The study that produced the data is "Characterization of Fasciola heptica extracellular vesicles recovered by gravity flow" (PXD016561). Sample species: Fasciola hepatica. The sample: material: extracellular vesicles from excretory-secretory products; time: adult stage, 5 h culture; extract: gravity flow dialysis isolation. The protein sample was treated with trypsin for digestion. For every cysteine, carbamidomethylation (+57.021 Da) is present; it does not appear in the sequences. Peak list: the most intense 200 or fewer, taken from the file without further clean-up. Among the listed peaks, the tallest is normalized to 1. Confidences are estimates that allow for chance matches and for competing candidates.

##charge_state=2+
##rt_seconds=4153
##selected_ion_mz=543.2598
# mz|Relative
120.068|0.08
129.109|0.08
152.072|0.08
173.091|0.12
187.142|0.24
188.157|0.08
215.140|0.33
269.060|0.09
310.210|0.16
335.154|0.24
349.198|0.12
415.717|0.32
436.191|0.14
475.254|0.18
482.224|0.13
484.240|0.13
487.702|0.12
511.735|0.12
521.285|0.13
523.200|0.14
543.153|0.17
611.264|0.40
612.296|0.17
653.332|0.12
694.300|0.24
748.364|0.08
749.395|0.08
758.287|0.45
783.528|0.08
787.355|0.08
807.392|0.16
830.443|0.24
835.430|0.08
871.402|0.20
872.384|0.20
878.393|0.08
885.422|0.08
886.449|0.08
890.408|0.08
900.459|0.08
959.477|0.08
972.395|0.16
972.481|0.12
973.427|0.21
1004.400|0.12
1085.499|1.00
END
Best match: ITLM[+15.9949]EFCR (confidence 99%)
Elemental formula: C46H76N12O14S2
Precursor error: +0.5 ppm
Backbone bonds with an ion: 5 of 7
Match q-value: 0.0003
Observed mass: 1084.505 Da
Peak identities: 335.15 y(2); 482.22 y(3); 611.26 y(4); 758.29 y(5); 871.40 y(6); 436.19 y(6) 2+; 215.14 b(2); 475.25 b(4); 694.30 y(5)-CH4SO; 807.39 y(6)-CH4SO; 310.21 b(3)-H2O; 187.14 a(2)